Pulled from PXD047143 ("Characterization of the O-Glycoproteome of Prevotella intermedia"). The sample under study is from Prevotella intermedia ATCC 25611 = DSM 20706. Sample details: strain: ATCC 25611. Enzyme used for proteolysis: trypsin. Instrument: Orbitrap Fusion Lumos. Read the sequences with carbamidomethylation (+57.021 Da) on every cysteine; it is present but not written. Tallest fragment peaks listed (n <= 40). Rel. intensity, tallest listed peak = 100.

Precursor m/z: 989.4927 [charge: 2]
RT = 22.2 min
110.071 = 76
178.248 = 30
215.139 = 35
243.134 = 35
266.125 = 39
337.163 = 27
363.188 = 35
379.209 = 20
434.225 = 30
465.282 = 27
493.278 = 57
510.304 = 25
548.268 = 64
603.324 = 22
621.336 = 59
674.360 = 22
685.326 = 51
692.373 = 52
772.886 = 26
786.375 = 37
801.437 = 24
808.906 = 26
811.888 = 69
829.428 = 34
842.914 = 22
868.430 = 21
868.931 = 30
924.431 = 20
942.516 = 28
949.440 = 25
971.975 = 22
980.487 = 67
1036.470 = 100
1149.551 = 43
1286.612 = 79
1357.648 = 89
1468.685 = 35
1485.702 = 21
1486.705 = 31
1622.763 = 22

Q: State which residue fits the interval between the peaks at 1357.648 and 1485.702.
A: With a residue mass of 128.059, glutamine (Q) matches the gap of 128.054.

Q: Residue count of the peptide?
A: The peptide has 17 residues.

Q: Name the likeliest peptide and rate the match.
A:
* EIIHQAHLSYTHNASEK [confident]

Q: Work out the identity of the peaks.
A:
Imm-H	110.071
a2	215.139
b2	243.134
int HQ	266.125
int HQA	337.163
y3	363.188
int IHQ	379.209
y4	434.225
a4	465.282
b4	493.278
y5	548.268
b5-H2O	603.324
b5	621.336
b6-H2O	674.360
y6	685.326
b6	692.373
b13^2+	772.886
y7	786.375
a7	801.437
y14^2+	811.888
b7	829.428
b15-H2O^2+	842.914
y15^2+	868.430
y15^2+ isotope	868.931
b8	942.516
y8	949.440
parent-H2O^2+	980.487
y9	1036.470
y10	1149.551
y11	1286.612
y12	1357.648
y13-NH3	1468.685
y13	1485.702
y13 isotope	1486.705
y14	1622.763